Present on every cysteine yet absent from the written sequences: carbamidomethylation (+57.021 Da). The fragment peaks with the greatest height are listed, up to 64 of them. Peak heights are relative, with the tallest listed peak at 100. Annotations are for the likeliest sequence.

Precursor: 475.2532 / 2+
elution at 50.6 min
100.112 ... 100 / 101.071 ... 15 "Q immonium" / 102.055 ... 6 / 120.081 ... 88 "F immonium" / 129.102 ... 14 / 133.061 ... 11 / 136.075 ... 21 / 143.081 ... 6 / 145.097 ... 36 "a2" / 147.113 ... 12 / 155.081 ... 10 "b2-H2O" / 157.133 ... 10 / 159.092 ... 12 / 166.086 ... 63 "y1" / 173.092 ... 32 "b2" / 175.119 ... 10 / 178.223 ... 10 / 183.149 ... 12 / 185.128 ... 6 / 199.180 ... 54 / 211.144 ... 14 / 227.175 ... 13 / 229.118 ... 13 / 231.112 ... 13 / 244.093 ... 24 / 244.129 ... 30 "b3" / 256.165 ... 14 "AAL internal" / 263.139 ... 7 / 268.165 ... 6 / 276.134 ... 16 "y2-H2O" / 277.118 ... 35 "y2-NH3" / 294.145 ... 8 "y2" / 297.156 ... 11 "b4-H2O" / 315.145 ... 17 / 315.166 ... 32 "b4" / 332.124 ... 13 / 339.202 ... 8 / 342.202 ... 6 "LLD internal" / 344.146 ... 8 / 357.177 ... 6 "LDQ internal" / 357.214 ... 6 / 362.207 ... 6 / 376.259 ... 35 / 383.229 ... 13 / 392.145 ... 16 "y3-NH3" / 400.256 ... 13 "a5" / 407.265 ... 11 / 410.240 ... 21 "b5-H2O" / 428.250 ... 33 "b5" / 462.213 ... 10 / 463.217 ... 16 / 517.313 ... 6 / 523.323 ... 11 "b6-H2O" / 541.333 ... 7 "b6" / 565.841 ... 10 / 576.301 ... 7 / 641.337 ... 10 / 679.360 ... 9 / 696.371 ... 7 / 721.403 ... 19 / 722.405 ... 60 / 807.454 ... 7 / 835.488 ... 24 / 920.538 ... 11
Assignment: TAAALLDQF
Probability: 0.99
Mods: none
Theoretical neutral mass: 948.4916 Da
Precursor error: +0.2 ppm
Intensity explained: 42%
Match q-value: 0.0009
Protein's organism: Homo sapiens
Cleavage: one end was not made by the enzyme
Order taken from the database: T1-A2

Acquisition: Sample source (organism): Homo sapiens. The peptides result from digestion with trypsin. Measured on Orbitrap Fusion Lumos (HCD).